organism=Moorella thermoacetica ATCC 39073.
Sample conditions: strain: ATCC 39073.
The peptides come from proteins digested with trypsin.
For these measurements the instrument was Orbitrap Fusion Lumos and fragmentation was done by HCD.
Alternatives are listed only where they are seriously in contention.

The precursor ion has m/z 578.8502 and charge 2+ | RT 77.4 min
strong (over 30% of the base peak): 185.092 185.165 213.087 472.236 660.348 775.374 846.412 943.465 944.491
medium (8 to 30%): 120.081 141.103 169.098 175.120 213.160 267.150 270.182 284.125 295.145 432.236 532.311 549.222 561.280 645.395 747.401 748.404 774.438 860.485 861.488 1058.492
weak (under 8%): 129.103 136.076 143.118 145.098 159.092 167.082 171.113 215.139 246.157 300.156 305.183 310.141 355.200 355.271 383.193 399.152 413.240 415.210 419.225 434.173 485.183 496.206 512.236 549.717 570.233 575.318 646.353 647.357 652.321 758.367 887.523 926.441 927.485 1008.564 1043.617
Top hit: LVGLEILNASK, high
Molecular formula: C52H93N13O16; Calculated monoisotopic mass: 1155.6863 Da; Precursor mass error: -0.4 ppm; Intensity explained: 13%; Measured neutral mass: 1155.686 Da
Peak identities: 305.183 y3 | 419.225 y4 | 532.311 y5 | 645.395 y6 | 774.438 y7 | 887.523 y8 | 1043.617 y10 | 213.160 b2 | 270.182 b3 | 129.103 y1-H2O | 185.165 a2
Further peaks fit a co-eluting peptide: FFLTASLAER, charge 2, m/z 577.82; its peaks: 175.120 y1 | 295.145 b2 | 575.318 y5 | 646.353 y6 | 747.401 y7 | 860.485 y8